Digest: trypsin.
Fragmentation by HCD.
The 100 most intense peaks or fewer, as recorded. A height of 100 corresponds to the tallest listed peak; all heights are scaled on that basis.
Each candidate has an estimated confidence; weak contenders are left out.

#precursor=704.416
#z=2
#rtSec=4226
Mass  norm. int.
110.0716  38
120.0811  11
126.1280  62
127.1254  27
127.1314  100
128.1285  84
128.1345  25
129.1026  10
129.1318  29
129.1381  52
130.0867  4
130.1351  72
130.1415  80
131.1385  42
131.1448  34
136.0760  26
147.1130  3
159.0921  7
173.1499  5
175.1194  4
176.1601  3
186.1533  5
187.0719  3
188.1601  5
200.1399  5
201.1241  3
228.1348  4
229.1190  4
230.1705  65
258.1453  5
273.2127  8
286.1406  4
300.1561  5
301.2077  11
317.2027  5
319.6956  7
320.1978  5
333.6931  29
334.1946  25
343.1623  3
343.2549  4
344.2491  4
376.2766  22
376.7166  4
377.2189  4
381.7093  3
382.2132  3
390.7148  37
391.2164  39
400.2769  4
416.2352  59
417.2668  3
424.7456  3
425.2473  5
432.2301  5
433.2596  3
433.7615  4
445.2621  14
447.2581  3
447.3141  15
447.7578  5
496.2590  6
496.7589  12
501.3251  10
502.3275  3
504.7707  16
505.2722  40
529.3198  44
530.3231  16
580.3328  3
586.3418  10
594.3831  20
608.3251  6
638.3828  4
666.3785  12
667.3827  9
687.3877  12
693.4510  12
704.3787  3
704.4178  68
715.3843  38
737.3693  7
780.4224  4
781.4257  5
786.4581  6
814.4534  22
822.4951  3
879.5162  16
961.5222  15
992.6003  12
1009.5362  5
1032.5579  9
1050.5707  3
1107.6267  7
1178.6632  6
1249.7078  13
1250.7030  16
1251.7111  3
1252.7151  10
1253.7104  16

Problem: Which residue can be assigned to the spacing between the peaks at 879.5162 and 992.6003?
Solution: The spacing comes out at 113.0841. That corresponds to leucine or isoleucine (L/I), residue mass 113.0841.

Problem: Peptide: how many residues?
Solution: Length: 9 residues.

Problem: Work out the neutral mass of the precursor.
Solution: 1406.817 Da [(m/z − 1.00728) × 2].

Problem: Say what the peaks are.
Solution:
- reporter, 127.13
- reporter, 128.13
- reporter, 130.14
- reporter, 130.14
- precursor^2+, 704.42
- tag ion, 230.17
- reporter, 126.13
- b2, 416.24
- reporter, 129.14
- b3, 529.32
- reporter, 131.14
- b5, 715.38
- reporter, 131.14
- reporter, 129.13
- reporter, 127.13
- reporter, 128.13
- b6, 814.45
- y1, 376.28
- y3, 594.38
- b3 iso1, 530.32
- y6, 879.52
- y2, 447.31
- b7, 961.52
- y7, 992.60
- a5, 687.39
- y4, 693.45
- b1, 301.21
- imm F, 120.08
- b4, 586.34
- a3, 501.33
- b8, 1032.56
- a1, 273.21
- y8, 1107.63
- a6, 786.46
- internal IGE, 300.16
- internal DIG, 286.14
- y5, 822.50
- a3 iso1, 502.33

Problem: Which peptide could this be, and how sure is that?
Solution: (+229.16)-ADIGEVFAK(+229.16) (99%)

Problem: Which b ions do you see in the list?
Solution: b1, b2, b3, b4, b5, b6, b7 and b8.

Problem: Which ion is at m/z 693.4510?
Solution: m/z 693.4510 is assigned as y4, that is, the last 4 residues (VFAK), charge 1+.

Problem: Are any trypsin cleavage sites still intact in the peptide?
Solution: The peptide contains none.

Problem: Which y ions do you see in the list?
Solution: y1, y2, y3, y4, y5, y6, y7 and y8.